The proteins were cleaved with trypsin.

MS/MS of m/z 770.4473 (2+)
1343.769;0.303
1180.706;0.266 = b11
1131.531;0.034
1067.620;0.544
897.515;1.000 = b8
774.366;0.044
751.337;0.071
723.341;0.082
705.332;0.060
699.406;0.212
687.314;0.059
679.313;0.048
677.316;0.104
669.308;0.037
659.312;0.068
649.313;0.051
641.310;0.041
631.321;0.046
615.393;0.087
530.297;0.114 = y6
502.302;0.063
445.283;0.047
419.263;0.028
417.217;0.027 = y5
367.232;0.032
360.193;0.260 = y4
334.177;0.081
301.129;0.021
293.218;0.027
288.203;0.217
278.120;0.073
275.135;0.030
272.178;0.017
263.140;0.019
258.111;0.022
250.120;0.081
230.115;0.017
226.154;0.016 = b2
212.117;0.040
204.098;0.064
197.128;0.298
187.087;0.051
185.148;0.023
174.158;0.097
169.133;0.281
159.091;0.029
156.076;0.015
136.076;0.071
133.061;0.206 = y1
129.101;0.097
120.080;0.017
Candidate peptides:
1) KPEKLGIMLIGLGGN (possible, 45%)
Neutral mass: 1538.880 Da